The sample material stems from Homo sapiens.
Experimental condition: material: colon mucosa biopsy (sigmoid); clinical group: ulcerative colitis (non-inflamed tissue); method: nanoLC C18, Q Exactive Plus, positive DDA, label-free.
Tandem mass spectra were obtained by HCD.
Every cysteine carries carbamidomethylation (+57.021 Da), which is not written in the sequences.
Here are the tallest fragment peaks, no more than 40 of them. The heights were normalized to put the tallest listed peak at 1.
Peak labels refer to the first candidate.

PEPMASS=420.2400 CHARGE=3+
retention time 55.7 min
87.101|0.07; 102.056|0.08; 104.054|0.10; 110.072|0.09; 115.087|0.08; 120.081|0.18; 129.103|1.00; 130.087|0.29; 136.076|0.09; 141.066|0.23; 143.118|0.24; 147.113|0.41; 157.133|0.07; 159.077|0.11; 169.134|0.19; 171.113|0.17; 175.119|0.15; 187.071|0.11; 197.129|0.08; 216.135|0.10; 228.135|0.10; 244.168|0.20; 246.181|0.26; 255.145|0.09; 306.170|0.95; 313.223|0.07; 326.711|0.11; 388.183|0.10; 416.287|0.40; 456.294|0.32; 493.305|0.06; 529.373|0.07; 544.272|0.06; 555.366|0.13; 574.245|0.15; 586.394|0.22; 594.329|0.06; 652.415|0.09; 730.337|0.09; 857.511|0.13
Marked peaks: y(1) 147.113; y(2) 246.181; y(4) 416.287; y(5) 529.373; y(6) 586.394; y(9) 857.511; y(10)++ 493.305; b(2) 187.071; b(6) 574.245; b(8) 730.337; y(1)-H2O 129.103; y(1)-NH3 130.087; a(2) 159.077; internal GLG 228.135; internal DSKG 388.183
Putative IDs:
#1 ADSKGDVGLGLVK: 99%
Theoretical neutral mass: 1257.6929 Da; Mass error: +4.2 ppm; Bonds covered: 9 of 12; Protein match: Staphylococcal nuclease domain-containing protein 1 (SND1, Q7KZF4); Protein positions: 845-857; Protein's organism: Homo sapiens; Order not shown by the fragments: A1-D2, G5-D6, G10-L11